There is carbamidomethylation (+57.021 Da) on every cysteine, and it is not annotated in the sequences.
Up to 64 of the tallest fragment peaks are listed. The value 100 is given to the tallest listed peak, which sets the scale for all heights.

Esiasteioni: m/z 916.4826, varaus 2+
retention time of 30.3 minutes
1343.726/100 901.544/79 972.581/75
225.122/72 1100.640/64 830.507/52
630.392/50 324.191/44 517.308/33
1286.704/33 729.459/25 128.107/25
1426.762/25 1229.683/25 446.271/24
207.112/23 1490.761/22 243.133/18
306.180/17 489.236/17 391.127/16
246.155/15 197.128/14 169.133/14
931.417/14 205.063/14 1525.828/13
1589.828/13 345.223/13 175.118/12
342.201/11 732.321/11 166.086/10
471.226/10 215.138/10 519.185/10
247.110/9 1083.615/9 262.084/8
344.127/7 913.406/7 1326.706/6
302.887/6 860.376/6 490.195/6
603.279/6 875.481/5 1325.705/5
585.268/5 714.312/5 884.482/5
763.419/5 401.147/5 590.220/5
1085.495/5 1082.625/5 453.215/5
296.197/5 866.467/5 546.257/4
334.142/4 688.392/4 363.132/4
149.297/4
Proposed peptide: [+42.0106]-ISVM[+15.9949]GGEQAATVLATVAR
Probability: 35%
Alternative assignments: none found
Marked peaks:
m/z 128.11: a1
m/z 175.12: y1
m/z 205.06: M[+15.9949]G internal
m/z 215.14: a2
m/z 225.12: b2-H2O
m/z 243.13: b2
m/z 246.16: y2
m/z 247.11: VM[+15.9949] internal
m/z 262.08: M[+15.9949]GG internal
m/z 324.19: b3-H2O
m/z 334.14: SVM[+15.9949] internal
m/z 342.20: b3
m/z 345.22: y3
m/z 391.13: M[+15.9949]GGE internal
m/z 446.27: y4
m/z 471.23: b4-H2O
m/z 489.24: b4
m/z 517.31: y5
m/z 546.26: b5
m/z 585.27: b6-H2O
m/z 603.28: b6
m/z 630.39: y6
m/z 714.31: b7-H2O
m/z 729.46: y7
m/z 732.32: b7
m/z 830.51: y8
m/z 860.38: b8
m/z 884.48: parent-CH4SO^2+
m/z 901.54: y9
m/z 913.41: b9-H2O
m/z 931.42: b9
m/z 972.58: y10
m/z 1082.63: y11-H2O
m/z 1083.62: y11-NH3
m/z 1085.50: b11-H2O
m/z 1100.64: y11
m/z 1229.68: y12
m/z 1286.70: y13
m/z 1325.71: y14-H2O
m/z 1326.71: y14-NH3
m/z 1343.73: y14
m/z 1426.76: y15-CH4SO
m/z 1490.76: y15
m/z 1525.83: y16-CH4SO
m/z 1589.83: y16

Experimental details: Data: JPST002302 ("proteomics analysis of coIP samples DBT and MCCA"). The sample derives from Mus musculus. Conditions of this sample: treatment: anti-MCCA antibody pull-down. Digestion: trypsin. Acquisition details: instrument Q Exactive, fragmentation HCD.